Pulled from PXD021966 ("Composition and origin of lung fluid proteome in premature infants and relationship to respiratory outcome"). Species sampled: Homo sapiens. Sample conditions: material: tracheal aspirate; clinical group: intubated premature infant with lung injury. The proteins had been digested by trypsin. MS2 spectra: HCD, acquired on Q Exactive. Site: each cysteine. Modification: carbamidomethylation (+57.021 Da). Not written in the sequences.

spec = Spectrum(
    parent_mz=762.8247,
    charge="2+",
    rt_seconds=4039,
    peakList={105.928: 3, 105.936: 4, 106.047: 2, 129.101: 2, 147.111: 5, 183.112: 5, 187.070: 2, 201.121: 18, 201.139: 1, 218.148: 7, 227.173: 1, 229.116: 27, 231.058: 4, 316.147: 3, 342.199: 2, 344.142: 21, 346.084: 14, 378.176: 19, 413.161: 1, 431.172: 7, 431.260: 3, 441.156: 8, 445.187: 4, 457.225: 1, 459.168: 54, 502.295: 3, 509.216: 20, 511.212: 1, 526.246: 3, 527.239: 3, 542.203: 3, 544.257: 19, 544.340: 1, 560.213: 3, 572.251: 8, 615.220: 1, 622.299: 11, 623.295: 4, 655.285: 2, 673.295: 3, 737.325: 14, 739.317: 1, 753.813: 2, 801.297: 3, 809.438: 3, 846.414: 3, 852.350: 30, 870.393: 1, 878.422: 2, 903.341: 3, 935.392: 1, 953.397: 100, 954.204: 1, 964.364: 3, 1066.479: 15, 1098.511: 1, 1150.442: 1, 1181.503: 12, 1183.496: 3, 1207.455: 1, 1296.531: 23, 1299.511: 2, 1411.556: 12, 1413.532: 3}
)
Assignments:
147.11	y1+ +K
218.15	y2+ +A
378.18	y3+ +C
509.22	y4+ +M
622.30	y5+ +I
737.33	y6+ +D
852.35	y7+ +D
953.40	y8+ +T
1066.48	y9+ +I
1181.50	y10+ +D
1296.53	y11+ +D
1411.56	y12+ +D
229.12	b2+ +LD
344.14	b3+ +D
459.17	b4+ +D
572.25	b5+ +I
673.30	b6+ +T
903.34	b8+ +DD
129.10	y1-H2O+
935.39	y8-H2O+
441.16	b4-H2O+
655.29	b6-H2O+
201.12	a2+
316.15	a3+
431.17	a4+
544.26	a5+
753.81	precursor-H2O++
231.06	internal DD
346.08	internal DDD
445.19	internal DDIT
Best candidate: LDDDITDDIMCAK [near certain]
Modified residues: only the fixed ones; Molecular formula: C61H101N15O26S2; Precursor error: -8.9 ppm; Matched intensity: 86%; Backbone bonds with an ion: 12 of 12; Protein match: Alpha-lactalbumin (LALBA, P00709); Protein positions: 100-112; Taxon: Homo sapiens; Precursor neutral mass: 1523.635 Da; Order taken from the database: none